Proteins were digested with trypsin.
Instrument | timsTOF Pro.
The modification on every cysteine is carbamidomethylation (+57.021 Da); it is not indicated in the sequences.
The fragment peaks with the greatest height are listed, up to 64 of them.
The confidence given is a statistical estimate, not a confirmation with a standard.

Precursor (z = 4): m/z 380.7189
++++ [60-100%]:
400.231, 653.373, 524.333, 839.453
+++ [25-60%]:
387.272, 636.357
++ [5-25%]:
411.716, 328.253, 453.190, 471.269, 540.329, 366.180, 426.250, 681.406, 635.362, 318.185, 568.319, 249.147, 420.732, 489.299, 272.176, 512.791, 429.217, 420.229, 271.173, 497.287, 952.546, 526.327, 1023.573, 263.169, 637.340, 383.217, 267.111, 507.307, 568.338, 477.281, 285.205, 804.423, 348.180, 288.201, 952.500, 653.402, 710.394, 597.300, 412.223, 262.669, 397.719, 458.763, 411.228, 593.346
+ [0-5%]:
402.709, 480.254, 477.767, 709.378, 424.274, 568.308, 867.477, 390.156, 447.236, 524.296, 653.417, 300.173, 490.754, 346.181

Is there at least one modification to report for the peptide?
No, nothing to report.

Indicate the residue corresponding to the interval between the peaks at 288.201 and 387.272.
Delta = 99.071; match: valine (V) (residue mass 99.068).

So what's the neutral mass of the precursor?
Take the m/z, subtract 1.00728, multiply what remains by 4, and you get 1518.846 Da.

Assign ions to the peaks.
288.20 y2 +LR, 387.27 y3 +V, 524.33 y4 +H, 262.67 y4²⁺, 653.37 y5 +E, 839.45 y6 +W, 420.23 y6²⁺, 952.55 y7 +L, 318.19 y7³⁺, 1023.57 y8 +A, 285.21 b2 +RK, 400.23 b3 +D, 497.29 b4 +P, 249.15 b4²⁺, 568.32 b5 +A, 681.41 b6 +L, 867.48 b7 +W, 271.17 y2-NH3, 507.31 y4-NH3, 635.36 y5-H2O, 636.36 y5-NH3, 411.23 y6-H2O²⁺, 411.72 y6-NH3²⁺, 480.25 b4-NH3, 540.33 a5, 267.11 int. EH, 272.18 int. LW-CO, 300.17 int. LW, 366.18 int. EHV, 429.22 int. LWE, 453.19 int. WEH, 597.30 int. PALWE

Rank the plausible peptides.
RKDPALWEHVLR
Certainty: 99%
Competing matches: none in contention